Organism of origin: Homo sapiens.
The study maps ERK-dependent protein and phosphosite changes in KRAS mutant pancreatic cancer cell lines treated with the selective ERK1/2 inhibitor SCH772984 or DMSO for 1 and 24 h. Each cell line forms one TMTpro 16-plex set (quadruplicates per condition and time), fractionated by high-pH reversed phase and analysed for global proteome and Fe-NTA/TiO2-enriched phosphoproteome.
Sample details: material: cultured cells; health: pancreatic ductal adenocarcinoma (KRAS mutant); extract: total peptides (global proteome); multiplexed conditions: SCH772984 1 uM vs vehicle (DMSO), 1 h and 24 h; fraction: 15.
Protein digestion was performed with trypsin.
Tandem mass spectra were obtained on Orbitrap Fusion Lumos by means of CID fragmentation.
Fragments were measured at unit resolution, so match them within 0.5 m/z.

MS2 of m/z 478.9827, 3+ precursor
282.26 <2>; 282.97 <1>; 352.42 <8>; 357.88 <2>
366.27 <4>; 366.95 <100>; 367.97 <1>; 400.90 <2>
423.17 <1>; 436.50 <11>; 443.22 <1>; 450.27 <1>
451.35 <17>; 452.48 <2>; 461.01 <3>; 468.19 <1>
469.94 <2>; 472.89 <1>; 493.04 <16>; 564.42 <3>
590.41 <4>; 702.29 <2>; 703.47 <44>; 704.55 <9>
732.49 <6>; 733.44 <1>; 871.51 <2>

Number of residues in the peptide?
Its length is 7 residues.

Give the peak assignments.
- y1 +K[+304.2071], 451.35
- y2 +L, 564.42
- y4 +PA, 732.49
- y4++, 366.95
- b2 +[+304.2071]-WV, 590.41
- b3 +I, 703.47
- b3++, 352.42
- b5 +PA, 871.51
- b5++, 436.50
- b6++ +L, 493.04
- y1 M+1, 452.48
- b3 M+1, 704.55
- y4 M+1, 733.44

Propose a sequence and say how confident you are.
[+304.2071]-WVIPALK[+304.2071]
Confidence: almost certain, 99%
Runners-up: none